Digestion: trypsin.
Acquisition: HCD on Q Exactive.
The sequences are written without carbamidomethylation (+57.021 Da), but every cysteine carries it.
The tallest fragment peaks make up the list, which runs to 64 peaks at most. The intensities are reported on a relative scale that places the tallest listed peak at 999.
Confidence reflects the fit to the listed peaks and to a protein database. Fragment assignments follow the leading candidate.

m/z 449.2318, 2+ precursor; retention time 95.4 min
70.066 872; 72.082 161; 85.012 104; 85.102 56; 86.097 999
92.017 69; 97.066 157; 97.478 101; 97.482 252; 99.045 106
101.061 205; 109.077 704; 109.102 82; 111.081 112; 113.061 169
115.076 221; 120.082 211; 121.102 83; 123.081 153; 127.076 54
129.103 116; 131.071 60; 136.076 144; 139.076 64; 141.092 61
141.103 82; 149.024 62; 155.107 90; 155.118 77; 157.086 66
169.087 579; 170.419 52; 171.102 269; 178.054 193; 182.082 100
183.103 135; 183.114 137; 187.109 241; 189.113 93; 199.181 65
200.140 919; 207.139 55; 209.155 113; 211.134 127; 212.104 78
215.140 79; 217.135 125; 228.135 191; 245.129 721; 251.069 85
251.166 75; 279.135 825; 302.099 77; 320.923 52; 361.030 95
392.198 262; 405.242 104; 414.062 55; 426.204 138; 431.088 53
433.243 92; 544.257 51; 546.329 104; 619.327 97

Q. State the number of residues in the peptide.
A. It contains 7 residues.

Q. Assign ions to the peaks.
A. y1 (182.082), y2 (279.135), b2 (245.129), b3 (392.198), b5 (619.327), a2 (217.135), imm. P (70.066), imm. L/I (86.097), imm. F (120.082), imm. Y (136.076)

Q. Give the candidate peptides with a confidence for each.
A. FPFNIPY
Assignment confidence: 85%

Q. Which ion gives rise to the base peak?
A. m/z 86.097 is assigned as imm. L/I, that is, the immonium ion of leucine or isoleucine.

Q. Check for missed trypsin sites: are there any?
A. Zero missed sites.

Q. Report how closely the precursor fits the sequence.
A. Since the calculated m/z is 449.2289, the error works out to +6.5 ppm.